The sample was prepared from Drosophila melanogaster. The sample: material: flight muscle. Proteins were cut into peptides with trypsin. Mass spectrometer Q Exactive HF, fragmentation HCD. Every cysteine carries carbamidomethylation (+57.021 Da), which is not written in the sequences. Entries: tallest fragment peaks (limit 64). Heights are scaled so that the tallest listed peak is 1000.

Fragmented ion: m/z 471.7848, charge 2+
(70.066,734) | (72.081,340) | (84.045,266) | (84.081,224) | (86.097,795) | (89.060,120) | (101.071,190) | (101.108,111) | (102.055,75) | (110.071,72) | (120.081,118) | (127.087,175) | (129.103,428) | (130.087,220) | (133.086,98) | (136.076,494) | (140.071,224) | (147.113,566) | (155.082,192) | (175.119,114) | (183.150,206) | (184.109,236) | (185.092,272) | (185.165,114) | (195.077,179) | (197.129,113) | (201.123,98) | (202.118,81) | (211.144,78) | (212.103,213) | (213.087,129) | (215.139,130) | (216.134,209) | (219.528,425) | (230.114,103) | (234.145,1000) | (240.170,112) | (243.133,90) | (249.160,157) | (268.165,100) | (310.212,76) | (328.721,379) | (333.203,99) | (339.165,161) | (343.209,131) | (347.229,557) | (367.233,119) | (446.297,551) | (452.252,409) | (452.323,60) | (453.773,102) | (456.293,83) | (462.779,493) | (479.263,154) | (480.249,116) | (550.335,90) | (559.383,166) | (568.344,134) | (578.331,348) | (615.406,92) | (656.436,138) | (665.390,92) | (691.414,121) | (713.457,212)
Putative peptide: QTGPIVISK
Match confidence: almost certain
PTMs: none
Error: +0.5 ppm
Bond coverage: 7 of 8
Protein: Small ribosomal subunit protein eS19A (RpS19a, P39018)
Organism: Drosophila melanogaster
Order not shown by the fragments: Q1-T2
Peak identities: 70.066 (imm. P); 72.081 (imm. V); 84.045 (imm. Q-17); 84.081 (imm. K-17); 86.097 (imm. L/I); 101.071 (a1); 101.108 (imm. K); 127.087 (int. GP-28); 129.103 (y1-18); 130.087 (y1-17); 147.113 (y1); 155.082 (int. GP); 183.150 (int. PI-28); 201.123 (int. IS); 202.118 (a2); 211.144 (int. PI); 212.103 (b2-18); 213.087 (b2-17); 215.139 (y4-17^2+); 216.134 (y2-18); 230.114 (b2); 234.145 (y2); 268.165 (int. GPI); 310.212 (int. PIV); 328.721 (y6^2+); 347.229 (y3); 367.233 (int. GPIV); 446.297 (y4); 462.779 (parent-18^2+); 479.263 (b5-18); 480.249 (b5-17); 559.383 (y5); 578.331 (b6-18); 656.436 (y6); 691.414 (b7-18); 713.457 (y7)